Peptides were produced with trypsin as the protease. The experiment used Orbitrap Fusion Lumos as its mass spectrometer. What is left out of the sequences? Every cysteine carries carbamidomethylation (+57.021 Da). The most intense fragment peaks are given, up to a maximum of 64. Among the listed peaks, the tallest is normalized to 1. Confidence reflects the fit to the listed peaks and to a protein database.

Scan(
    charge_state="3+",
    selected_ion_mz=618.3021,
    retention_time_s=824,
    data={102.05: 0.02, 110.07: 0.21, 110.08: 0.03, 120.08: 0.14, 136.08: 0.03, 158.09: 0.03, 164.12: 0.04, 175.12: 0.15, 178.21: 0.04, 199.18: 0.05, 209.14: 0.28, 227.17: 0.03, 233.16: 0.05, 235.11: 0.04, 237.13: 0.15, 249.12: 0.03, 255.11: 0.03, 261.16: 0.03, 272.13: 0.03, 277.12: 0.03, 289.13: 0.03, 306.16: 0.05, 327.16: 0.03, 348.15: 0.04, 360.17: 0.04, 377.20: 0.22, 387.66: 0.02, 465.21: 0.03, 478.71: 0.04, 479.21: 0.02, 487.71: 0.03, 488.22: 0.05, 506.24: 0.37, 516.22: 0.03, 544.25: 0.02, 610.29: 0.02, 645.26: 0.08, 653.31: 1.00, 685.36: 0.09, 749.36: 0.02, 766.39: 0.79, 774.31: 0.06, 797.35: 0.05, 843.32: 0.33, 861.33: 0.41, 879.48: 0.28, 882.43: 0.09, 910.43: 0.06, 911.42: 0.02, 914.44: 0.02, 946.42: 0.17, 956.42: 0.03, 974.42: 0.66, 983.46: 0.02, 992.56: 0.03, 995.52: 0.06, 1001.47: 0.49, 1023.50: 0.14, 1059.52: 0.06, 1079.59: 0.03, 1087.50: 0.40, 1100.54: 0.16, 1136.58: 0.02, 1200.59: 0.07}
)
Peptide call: DRPM[Oxidation]EESLLLFEAMR (confidence 0.99)
Mods: oxidation on M4
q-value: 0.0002
Measured neutral mass: 1851.884 Da
Residues whose order the peaks leave open: D1-R2, P3-M4
Identified fragments:
y1	175.12
y2	306.16
y3	377.20
y4	506.24
y5	653.31
y5++	327.16
y6	766.39
y7	879.48
y8	992.56
y9	1079.59
b2	272.13
b4	516.22
b5	645.26
b6	774.31
b6++	387.66
b7	861.33
b8	974.42
b8++	487.71
b9	1087.50
b9++	544.25
b10	1200.59
y1-NH3	158.09
y2-NH3	289.13
y3-NH3	360.17
y4-H2O	488.22
y6-NH3	749.36
b2-NH3	255.11
b7-H2O	843.32
b8-H2O	956.42
b8-H2O++	478.71
b8-NH3++	479.21
b9-CH4SO	1023.50
a8	946.42
internal LL-CO	199.18
internal LL	227.17
internal LF-CO	233.16
internal FE-CO	249.12
internal LF	261.16
internal FE	277.12
internal FEA	348.15
imm(E)	102.05
imm(F)	120.08